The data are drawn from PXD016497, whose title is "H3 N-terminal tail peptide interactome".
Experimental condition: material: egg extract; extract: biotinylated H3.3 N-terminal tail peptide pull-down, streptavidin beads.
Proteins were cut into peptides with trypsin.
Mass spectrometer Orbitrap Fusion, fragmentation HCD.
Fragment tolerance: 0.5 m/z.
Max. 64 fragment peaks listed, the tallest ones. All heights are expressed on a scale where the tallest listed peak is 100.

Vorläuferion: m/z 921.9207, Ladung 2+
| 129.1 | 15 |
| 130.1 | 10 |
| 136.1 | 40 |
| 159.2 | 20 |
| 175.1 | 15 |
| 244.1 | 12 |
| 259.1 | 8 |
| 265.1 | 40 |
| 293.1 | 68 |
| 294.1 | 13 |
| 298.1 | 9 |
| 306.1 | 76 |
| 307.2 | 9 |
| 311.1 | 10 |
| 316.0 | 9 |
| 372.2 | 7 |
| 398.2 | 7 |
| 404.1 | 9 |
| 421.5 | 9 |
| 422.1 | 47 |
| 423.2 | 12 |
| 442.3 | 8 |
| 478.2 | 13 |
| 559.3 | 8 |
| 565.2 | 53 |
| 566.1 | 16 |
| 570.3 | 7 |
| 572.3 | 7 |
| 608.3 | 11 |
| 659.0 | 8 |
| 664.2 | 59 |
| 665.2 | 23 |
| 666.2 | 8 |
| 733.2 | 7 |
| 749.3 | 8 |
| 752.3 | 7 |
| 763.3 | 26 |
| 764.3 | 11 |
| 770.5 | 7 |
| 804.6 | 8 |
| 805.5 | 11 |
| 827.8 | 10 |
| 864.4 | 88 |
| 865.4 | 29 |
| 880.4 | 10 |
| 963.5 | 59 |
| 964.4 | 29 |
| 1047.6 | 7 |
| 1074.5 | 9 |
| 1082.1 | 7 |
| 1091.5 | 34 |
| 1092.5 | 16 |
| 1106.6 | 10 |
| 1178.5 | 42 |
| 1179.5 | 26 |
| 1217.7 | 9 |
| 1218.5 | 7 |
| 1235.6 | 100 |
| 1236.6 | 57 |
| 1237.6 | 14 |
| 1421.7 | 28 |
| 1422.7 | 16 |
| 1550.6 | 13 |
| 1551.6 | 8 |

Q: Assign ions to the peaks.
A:
159.2  immonium W
175.1  y1
265.1  a2
293.1  b2
306.1  y2
404.1  b3-H2O or y3-NH3
422.1  b3
423.2  b3 iso1
478.2  y4
565.2  y5
566.1  y5 iso1
608.3  b4
664.2  y6
665.2  b5
666.2  b5 iso1
752.3  b6
763.3  y7
764.3  y7 iso1
864.4  y8
865.4  y8 iso1
880.4  b7
963.5  y9
964.4  y9 iso1
1074.5  y10-NH3
1091.5  y10
1092.5  y10 iso1
1178.5  y11
1179.5  b10
1217.7  y12-H2O
1235.6  y12
1236.6  y12 iso1
1421.7  y13
1422.7  y13 iso1
1550.6  y14
1551.6  y14 iso1

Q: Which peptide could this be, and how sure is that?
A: YEEWGSQVTVVSGDMR
Reliability: very high, 99%

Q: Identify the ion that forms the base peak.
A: The m/z 1235.6 peak is y12, meaning the last 12 residues (GSQVTVVSGDMR), charge 1+.

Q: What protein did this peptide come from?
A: Protein arginine N-methyltransferase 5 (prmt5, Q6NUA1), residues 402 to 417 (not unique: other genes encoding it, 3).

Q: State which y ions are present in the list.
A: y1, y2, y4, y5, y6, y7, y8, y9, y10, y11, y12, y13 and y14.